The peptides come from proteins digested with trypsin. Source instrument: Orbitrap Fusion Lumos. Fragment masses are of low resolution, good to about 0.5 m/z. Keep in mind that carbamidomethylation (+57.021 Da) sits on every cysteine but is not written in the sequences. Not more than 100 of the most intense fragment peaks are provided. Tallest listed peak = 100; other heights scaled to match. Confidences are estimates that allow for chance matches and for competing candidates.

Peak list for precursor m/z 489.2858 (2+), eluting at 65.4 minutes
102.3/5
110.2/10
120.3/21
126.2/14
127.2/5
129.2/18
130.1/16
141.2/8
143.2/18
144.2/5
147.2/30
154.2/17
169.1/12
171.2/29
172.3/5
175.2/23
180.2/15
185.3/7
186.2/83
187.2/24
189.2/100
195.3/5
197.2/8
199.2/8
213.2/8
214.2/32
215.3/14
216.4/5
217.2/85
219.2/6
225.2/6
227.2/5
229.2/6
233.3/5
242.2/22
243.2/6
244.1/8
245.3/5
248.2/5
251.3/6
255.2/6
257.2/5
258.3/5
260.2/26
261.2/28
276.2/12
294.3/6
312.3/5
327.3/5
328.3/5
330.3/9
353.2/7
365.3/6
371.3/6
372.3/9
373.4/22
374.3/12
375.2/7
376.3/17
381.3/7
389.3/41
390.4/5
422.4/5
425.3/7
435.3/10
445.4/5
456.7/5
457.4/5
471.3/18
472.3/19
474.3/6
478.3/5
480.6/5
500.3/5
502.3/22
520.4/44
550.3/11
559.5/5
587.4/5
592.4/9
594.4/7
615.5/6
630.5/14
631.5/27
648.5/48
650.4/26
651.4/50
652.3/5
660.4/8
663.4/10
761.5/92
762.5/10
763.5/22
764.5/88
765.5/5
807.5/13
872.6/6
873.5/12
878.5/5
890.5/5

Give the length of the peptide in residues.
Residues: 8.

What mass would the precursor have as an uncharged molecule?
Using (m/z − 1.00728) × 2, the mass is 976.557 Da.

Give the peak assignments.
| m/z | ion |
|---|---|
| 147.2 | y1 |
| 260.2 | y2 |
| 373.4 | y3 |
| 520.4 | y4 |
| 648.5 | y5 |
| 761.5 | y6 |
| 890.5 | y7 |
| 217.2 | b2 |
| 330.3 | b3 |
| 129.2 | y1-H2O |
| 242.2 | y2-H2O |
| 872.6 | y7-H2O |
| 873.5 | y7-NH3 |
| 199.2 | b2-H2O |
| 312.3 | b3-H2O |
| 587.4 | b5-H2O |
| 189.2 | a2 |
| 120.3 | F immonium |
| 762.5 | y6 iso1 |

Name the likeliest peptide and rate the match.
{"SEIQFLLK": "99%"}

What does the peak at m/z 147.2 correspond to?
At m/z 147.2 the ion is y1, which denotes the last residue (K), charge 1+.

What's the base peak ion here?
The peak at m/z 189.2 comes from a2, that is, the first 2 residues (SE), charge 1+, minus CO.